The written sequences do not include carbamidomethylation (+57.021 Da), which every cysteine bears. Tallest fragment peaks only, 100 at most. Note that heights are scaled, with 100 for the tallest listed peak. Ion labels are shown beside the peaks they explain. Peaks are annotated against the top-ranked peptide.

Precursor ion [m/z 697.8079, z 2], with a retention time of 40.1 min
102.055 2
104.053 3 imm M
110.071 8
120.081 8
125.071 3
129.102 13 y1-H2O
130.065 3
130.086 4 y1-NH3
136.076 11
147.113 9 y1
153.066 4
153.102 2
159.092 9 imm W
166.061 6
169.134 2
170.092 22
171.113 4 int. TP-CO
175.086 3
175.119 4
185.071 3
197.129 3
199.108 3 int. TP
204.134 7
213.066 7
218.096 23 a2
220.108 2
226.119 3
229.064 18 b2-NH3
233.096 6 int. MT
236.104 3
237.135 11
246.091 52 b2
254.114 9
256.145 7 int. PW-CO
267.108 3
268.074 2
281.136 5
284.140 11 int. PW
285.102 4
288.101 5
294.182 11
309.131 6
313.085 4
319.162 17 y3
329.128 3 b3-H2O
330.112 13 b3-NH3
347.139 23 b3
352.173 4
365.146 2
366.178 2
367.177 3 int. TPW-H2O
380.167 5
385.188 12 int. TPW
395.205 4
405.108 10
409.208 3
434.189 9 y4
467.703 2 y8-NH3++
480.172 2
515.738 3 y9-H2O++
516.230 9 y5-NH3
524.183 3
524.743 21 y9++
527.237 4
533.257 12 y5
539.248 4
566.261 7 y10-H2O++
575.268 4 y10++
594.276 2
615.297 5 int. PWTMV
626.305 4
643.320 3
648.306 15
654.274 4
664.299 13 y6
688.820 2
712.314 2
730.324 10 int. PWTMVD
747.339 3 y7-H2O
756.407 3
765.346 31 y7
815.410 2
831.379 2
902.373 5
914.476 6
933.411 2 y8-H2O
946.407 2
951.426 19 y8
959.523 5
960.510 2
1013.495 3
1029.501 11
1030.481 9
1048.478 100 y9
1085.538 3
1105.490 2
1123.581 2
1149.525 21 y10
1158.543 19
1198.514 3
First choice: NMTPWTMVDGDK - 99%
Elemental formula: C59H91N15O20S2 | Monoisotopic mass: 1393.6006 Da | Precursor mass error: +0.4 ppm | Bonds covered: 9 of 11 | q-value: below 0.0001 | Observed mass: 1393.601 Da
Probably mixed in: VHEDGTITFGYR (2+), giving y1 175.119, b2 237.135, b3 366.178, y3 395.205, y5 643.320, y6 756.407, y8 914.476, y9 1029.501, y10 1158.543

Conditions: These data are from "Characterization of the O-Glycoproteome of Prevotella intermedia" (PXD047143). Organism(s): Prevotella intermedia ATCC 25611 = DSM 20706. Recorded for this sample: strain: ATCC 25611. Digestion: trypsin. The experiment used Orbitrap Fusion Lumos as its mass spectrometer.